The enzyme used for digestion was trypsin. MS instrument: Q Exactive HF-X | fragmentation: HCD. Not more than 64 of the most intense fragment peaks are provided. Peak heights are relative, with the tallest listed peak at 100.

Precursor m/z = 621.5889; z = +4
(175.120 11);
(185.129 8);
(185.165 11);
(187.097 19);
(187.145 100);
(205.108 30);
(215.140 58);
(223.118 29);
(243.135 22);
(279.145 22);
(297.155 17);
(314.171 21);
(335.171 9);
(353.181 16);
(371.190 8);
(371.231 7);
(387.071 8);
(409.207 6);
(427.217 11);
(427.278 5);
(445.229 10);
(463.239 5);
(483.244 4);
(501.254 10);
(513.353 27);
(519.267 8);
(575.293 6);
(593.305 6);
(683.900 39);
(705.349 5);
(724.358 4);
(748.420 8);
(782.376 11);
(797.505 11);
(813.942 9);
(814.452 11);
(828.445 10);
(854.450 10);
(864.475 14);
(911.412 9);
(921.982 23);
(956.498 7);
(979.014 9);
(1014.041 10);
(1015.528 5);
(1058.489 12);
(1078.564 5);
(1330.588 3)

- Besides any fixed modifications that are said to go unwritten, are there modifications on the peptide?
  No.

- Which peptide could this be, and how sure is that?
  TLIEALDTMEPPKRPYDKPLR, probability 0.99

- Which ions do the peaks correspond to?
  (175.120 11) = y1;
(185.129 8) = int AL;
(185.165 11) = unknown;
(187.097 19) = unknown;
(187.145 100) = a2;
(205.108 30) = unknown;
(215.140 58) = b2;
(223.118 29) = unknown;
(243.135 22) = int IE;
(279.145 22) = unknown;
(297.155 17) = unknown;
(314.171 21) = int IEA;
(335.171 9) = unknown;
(353.181 16) = unknown;
(371.190 8) = unknown;
(371.231 7) = unknown;
(387.071 8) = unknown;
(409.207 6) = unknown;
(427.217 11) = unknown;
(427.278 5) = unknown;
(445.229 10) = unknown;
(463.239 5) = unknown;
(483.244 4) = unknown;
(501.254 10) = unknown;
(513.353 27) = y4;
(519.267 8) = unknown;
(575.293 6) = unknown;
(593.305 6) = unknown;
(683.900 39) = y11^2;
(705.349 5) = unknown;
(724.358 4) = unknown;
(748.420 8) = y12^2;
(782.376 11) = unknown;
(797.505 11) = unknown;
(813.942 9) = y13^2;
(814.452 11) = unknown;
(828.445 10) = precursor^3;
(854.450 10) = unknown;
(864.475 14) = y14^2;
(911.412 9) = unknown;
(921.982 23) = y15^2;
(956.498 7) = unknown;
(979.014 9) = unknown;
(1014.041 10) = y17^2;
(1015.528 5) = unknown;
(1058.489 12) = unknown;
(1078.564 5) = y18^2;
(1330.588 3) = unknown

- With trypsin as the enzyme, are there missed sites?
  The chain stayed uncut after K13, which makes 1.